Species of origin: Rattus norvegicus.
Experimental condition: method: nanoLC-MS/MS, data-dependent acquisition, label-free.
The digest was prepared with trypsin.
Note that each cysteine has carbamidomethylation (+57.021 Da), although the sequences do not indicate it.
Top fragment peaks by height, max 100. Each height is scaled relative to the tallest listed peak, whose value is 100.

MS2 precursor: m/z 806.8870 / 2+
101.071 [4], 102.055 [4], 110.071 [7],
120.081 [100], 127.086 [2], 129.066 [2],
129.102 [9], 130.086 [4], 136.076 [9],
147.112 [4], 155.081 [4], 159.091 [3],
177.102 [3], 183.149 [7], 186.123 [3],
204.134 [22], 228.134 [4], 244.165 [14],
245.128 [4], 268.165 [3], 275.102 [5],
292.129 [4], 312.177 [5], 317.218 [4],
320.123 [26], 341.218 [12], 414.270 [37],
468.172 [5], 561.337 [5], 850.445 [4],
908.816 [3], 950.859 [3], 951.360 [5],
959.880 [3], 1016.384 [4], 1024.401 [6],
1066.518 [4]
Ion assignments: 101.07: imm. Q, 102.06: imm. E, 120.08: imm. F, 129.10: y(1)-H2O, 130.09: y(1)-NH3, 147.11: y(1), 186.12: y(2)-H2O, 204.13: y(2), 228.13: int. VQ, 245.13: int. FP, 268.17: int. PIG, 292.13: a(3), 317.22: y(3), 320.12: b(3), 414.27: y(4), 561.34: y(5), 850.45: y(8), 1066.52: y(10)
Putative IDs:
1) DGFVQSEGTMFPIGK (secure, 99%)
Error: -0.5 ppm
Cleavages seen: 8 of 14
Neutral mass: 1611.759 Da
Residues whose order the peaks leave open: D1-F3, V4-Q5, S6-E7, G8-M10